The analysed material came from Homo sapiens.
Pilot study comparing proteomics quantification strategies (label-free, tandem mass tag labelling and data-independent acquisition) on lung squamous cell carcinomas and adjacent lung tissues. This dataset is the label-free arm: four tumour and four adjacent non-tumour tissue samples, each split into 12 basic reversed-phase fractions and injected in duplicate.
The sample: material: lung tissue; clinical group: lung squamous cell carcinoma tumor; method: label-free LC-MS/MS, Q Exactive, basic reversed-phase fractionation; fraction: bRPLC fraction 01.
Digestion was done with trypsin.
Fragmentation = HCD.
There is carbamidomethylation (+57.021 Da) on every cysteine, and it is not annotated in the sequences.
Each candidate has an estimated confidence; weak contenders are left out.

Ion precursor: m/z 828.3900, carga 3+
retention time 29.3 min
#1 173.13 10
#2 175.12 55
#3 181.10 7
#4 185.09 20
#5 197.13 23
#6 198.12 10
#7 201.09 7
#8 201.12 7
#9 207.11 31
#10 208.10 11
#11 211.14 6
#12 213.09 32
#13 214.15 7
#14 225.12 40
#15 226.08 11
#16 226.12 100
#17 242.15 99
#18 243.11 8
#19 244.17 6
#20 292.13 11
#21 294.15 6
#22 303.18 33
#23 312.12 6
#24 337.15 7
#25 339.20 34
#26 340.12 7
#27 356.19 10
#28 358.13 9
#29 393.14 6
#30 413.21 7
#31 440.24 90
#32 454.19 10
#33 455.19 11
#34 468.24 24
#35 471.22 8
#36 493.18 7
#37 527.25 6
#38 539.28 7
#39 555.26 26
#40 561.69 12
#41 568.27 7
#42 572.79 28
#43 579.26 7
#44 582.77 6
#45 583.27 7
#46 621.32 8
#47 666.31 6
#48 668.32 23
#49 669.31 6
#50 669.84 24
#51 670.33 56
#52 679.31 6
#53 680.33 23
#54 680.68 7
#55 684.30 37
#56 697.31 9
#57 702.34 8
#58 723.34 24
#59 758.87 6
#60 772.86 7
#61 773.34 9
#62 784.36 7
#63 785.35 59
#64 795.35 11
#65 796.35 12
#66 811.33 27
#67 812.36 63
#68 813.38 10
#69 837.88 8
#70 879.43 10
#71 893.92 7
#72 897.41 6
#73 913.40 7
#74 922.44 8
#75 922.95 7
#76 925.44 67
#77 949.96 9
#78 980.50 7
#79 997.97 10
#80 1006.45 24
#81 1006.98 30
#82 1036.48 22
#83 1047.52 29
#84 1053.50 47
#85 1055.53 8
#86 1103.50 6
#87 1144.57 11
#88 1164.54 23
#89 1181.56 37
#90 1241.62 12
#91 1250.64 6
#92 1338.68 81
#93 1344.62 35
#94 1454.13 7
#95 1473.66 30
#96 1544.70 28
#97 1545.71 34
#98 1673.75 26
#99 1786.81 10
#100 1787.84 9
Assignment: LQNDPQ[Deamidated]LEAEYQQLQEDHQR
Match confidence: 70%
Alternatives: LQNDPQLEAEYQQLQEDHQR via the M+1 peak, 30%
Species: Homo sapiens
Interpreted peaks under the best match:
175.12 y1
303.18 y2
440.24 y3
555.26 y4
684.30 y5
812.36 y6
925.44 y7
1053.50 y8
527.25 y8 2+
1181.56 y9
1344.62 y10
1473.66 y11
1544.70 y12
772.86 y12 2+
1673.75 y13
1786.81 y14
893.92 y14 2+
1006.98 y16 2+
242.15 b2
356.19 b3
471.22 b4
568.27 b5
697.31 b6
1036.48 y8-NH3
1164.54 y9-NH3
582.77 y9-NH3 2+
997.97 y16-H2O 2+
225.12 b2-NH3
454.19 b4-NH3
679.31 b6-H2O
214.15 a2
669.31 a6
185.09 internal DP-CO
201.09 internal EA
213.09 internal DP
243.11 internal QN
292.13 internal YQ
358.13 internal QND
455.19 internal QNDP
1545.71 y12 isotope